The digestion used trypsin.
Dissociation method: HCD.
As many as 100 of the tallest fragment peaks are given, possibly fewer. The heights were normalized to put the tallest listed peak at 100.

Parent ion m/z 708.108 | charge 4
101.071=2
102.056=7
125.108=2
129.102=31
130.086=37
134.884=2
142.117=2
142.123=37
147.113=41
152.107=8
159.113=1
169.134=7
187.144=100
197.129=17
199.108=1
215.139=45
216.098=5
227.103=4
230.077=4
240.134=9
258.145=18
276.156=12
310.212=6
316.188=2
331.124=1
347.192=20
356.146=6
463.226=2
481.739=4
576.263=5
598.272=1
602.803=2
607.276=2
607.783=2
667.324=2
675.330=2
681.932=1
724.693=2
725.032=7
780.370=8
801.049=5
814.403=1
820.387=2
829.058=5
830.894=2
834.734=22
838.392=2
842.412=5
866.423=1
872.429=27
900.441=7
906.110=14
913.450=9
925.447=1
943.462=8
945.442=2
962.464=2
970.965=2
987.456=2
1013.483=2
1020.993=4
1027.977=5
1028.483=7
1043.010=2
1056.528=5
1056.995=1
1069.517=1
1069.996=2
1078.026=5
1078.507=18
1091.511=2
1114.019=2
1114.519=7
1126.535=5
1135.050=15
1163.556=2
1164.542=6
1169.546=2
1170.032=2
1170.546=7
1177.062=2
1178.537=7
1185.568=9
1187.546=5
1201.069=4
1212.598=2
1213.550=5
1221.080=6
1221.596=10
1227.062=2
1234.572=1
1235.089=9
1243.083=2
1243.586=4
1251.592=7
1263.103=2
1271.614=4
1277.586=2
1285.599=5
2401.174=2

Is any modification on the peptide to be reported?
Negative.

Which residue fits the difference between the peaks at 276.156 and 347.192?
Measured gap 71.036 versus residue mass 71.037: a match to alanine (A).

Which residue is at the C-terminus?
Lysine, K.

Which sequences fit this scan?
{"ITITNDQNRLTPEEIERMVNDAEK": 0.99}

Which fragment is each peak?
101.071 = imm. Q, 102.056 = imm. E, 129.102 = y1-H2O+, 130.086 = y1-NH3+, 147.113 = y1+, 187.144 = a2+, 197.129 = b2-H2O+, 199.108 = int TP, 215.139 = b2+, 216.098 = int TN, 227.103 = int PE, 230.077 = int ND, 258.145 = y2-H2O+, 276.156 = y2+, 310.212 = b3-H2O+, 316.188 = int TIT, 331.124 = int TND, 347.192 = y3+, 356.146 = int PEE, 481.739 = y8++, 576.263 = y5+, 598.272 = int PEEIE, 602.803 = y10++, 667.324 = y11++, 675.330 = y6+, 724.693 = y18+++, 780.370 = y13++, 801.049 = y20+++, 830.894 = y14++, 834.734 = y21+++, 872.429 = y22+++, 900.441 = b8+, 906.110 = y23+++, 945.442 = y8-NH3+, 962.464 = y8+, 1069.517 = b18-NH3++, 1091.511 = y9+, 1135.050 = y19-H2O++, 1201.069 = y20++, 1243.083 = y21-NH3++, 1243.586 = y21-NH3++ isotope, 1251.592 = y21++